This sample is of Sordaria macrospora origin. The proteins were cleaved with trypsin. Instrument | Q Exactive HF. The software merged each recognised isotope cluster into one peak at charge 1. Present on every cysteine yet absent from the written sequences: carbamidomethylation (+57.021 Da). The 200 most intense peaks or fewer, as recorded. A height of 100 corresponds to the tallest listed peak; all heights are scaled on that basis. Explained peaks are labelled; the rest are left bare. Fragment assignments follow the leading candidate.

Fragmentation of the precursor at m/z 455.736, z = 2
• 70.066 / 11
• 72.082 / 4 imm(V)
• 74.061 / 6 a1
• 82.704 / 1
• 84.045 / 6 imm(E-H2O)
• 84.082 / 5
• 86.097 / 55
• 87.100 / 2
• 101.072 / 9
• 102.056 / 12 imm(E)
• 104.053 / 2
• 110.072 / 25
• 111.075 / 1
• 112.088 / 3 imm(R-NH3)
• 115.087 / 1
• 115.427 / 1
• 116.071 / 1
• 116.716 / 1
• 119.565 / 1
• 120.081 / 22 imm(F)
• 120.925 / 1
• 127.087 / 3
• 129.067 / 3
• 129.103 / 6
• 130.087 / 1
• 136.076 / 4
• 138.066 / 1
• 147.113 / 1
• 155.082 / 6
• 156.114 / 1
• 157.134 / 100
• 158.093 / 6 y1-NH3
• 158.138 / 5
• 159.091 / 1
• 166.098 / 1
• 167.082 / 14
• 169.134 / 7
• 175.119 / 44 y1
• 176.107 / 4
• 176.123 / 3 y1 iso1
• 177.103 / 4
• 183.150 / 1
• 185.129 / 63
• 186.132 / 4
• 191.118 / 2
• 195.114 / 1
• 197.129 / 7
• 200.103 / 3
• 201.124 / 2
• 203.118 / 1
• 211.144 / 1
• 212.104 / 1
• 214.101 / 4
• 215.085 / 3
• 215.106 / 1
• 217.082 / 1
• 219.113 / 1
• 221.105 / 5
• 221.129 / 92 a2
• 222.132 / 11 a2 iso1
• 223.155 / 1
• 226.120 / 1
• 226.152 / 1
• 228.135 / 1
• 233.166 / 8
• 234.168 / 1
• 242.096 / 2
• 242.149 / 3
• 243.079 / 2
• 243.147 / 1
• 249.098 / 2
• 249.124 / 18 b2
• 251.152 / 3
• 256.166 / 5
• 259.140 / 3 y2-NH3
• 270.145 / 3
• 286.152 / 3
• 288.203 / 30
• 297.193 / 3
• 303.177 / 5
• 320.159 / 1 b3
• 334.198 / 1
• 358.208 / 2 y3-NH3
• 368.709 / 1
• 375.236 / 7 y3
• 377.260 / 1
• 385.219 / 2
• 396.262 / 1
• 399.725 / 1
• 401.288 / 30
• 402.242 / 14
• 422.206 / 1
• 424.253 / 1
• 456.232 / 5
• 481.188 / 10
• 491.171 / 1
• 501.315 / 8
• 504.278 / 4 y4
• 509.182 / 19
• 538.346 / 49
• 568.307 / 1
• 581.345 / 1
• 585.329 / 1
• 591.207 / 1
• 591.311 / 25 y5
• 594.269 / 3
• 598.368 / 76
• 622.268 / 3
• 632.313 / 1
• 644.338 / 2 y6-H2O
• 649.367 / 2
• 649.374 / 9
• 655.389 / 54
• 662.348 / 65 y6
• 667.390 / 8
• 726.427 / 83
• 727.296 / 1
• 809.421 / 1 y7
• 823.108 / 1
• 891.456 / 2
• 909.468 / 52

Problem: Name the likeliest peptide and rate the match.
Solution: TFASEVTR
Confidence in the match: 99%

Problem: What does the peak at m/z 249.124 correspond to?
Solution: Peak m/z 249.124 -> b2: the first 2 residues (TF), charge 1+.